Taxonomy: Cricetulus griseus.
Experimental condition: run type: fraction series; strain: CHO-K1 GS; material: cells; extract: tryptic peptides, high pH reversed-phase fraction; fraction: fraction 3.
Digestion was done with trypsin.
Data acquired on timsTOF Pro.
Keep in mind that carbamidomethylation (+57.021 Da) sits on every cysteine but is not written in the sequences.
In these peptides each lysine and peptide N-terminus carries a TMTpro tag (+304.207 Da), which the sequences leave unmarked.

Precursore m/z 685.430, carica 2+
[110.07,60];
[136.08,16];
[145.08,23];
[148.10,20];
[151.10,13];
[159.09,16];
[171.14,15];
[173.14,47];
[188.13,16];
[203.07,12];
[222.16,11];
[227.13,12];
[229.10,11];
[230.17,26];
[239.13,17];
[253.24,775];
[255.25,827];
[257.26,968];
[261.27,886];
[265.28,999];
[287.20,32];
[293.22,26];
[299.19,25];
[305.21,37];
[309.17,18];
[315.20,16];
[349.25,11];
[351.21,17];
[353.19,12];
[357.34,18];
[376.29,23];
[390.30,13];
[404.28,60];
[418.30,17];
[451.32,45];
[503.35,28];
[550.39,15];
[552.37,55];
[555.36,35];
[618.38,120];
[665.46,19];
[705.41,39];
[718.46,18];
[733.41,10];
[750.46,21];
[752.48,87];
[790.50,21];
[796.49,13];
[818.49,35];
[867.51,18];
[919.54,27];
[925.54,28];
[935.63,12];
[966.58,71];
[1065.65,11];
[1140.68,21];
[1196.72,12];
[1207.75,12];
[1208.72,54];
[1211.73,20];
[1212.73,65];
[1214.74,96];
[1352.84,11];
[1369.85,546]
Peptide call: VVDSLTK (good)
Mods: only the fixed ones
Formula: C49[13C]14H110N10[15N]4O18
Calculated monoisotopic mass: 1368.8474 Da
Share of listed intensity explained: 18%
Cleavages seen: 6 of 6
Neutral mass: 1368.845 Da
Stretches of unproven order: none
Peak labels: 1369.85 is p+, 618.38 is b3+, 752.48 is y4+, 966.58 is y6+, 404.28 is b1+, 552.37 is y2+, 451.32 is y1+, 705.41 is b4+, 305.21 is intact tag, 818.49 is b5+, 503.35 is b2+, 919.54 is b6+, 376.29 is a1+, 790.50 is a5+, 867.51 is y5+